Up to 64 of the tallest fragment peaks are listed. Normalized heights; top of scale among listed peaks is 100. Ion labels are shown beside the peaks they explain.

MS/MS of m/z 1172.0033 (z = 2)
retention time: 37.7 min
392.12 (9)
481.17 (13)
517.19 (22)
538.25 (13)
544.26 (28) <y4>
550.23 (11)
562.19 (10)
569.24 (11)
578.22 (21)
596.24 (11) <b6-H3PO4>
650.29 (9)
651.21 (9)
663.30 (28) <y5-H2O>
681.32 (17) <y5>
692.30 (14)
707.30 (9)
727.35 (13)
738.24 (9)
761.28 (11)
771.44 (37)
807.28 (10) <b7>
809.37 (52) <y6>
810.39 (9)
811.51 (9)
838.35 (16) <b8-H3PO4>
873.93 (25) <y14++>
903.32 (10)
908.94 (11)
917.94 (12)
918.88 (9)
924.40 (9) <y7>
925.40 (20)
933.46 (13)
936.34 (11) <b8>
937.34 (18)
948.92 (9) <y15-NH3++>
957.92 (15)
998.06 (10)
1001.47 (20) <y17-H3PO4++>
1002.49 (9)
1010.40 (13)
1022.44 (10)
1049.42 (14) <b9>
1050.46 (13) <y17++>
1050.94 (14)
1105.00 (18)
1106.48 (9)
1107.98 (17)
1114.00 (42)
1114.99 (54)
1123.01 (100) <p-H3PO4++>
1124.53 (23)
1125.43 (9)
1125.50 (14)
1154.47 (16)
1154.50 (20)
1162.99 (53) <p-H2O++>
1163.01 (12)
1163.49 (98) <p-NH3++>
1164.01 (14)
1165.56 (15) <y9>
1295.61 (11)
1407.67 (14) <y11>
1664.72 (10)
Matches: {"ENGES[+79.9663]PLELEQLDQHHEMK": "confident"}
Molecular formula: C94H148N27O39PS
Error: +1.5 ppm
Matched intensity: 45%
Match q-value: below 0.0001
From protein: FYVE, RhoGEF and PH domain-containing protein 4 (FGD4, Q96M96)
Residues: 182-200
Species: Homo sapiens
Stretches of unproven order: E1-N2, G3-S5, P6-L7, Q11-L12, H16-K19

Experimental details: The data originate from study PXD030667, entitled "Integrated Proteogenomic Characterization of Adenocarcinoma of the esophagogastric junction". Biological source: Homo sapiens. Digestion was done with trypsin. Run on autoflex.